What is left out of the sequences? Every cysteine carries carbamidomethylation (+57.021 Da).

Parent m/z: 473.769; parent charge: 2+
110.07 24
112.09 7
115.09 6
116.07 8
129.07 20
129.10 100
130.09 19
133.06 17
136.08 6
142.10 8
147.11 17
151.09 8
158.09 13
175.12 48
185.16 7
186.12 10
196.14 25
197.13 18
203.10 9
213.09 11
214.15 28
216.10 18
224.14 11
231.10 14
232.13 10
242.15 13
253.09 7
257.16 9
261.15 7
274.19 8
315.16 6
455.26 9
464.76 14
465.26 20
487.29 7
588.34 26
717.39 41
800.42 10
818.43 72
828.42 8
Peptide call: KTETNVVR [0.99]
PTMs: none
Monoisotopic mass: 945.5243 Da
Intensity explained: 39%
Bonds covered: 6 of 7
Source protein: Serine/threonine-protein phosphatase (bma-let-92.1, A0A0K0K0W1)
Protein positions: 309-316
Order not shown by the fragments: N5-V6
Peaks accounted for: 112.09 (Imm-R-NH3) | 158.09 (y1-NH3) | 175.12 (y1) | 257.16 (y2-NH3) | 274.19 (y2) | 315.16 (int TNV) | 464.76 (precursor-H2O²⁺) | 465.26 (precursor-NH3²⁺) | 487.29 (y4) | 588.34 (y5) | 717.39 (y6) | 800.42 (y7-H2O) | 818.43 (y7)

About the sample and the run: organism=Brugia malayi. Conditions of this sample: material: microfilariae; time: microfilariae; treatment: PNGase F deglycosylation in 18O water; extract: total tryptic peptides (no enrichment). The protease here was trypsin. Instrument and fragmentation method: Q Exactive, HCD.